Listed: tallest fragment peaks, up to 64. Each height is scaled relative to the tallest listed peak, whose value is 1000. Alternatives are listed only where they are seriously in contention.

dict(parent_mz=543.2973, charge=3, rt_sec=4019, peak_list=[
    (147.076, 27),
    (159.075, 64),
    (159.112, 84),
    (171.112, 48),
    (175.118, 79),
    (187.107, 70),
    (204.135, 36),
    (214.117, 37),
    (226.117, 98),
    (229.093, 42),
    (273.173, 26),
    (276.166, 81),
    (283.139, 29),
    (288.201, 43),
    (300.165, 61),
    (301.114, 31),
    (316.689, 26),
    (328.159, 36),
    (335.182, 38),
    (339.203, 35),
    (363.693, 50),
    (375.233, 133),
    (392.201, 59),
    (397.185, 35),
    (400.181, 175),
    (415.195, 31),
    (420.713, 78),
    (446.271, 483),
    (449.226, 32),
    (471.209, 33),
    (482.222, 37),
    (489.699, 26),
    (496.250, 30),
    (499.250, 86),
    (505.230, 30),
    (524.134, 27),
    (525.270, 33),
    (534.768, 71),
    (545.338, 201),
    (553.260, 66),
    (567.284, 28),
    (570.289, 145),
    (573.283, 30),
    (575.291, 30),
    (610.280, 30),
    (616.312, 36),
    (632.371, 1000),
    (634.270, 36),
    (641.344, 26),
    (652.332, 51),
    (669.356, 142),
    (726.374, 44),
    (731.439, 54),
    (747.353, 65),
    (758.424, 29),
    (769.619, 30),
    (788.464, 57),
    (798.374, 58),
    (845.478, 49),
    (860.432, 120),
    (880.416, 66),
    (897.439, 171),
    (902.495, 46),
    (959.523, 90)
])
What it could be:
* VNE(+57.02)VAVGGGGVSVAVTR (70%)
* (+57.02)-VNEVAVGGGGVSVAVTR (20%)
These differ only in where the modification sits.
Peak annotations (top candidate):
632.371,y6
446.271,y4
545.338,y5
400.181,b3
897.439,b10
570.289,b5
669.356,b6
375.233,y3
959.523,y11
499.250,b4
159.112,int(VS-CO)
276.166,y2
175.118,y1
187.107,int(VS)
880.416,b10-NH3
553.260,b5-NH3
788.464,y8
731.439,y7
652.332,b6-NH3
845.478,y9
171.112,int(VA)
902.495,y10
726.374,b7
229.093,int(GGGG)
214.117,b2
482.222,b4-NH3
301.114,int(NE(+57.02))
316.689,y6++
273.173,y5++

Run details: Source organism: Arabidopsis thaliana. Peptides were generated by digestion with trypsin.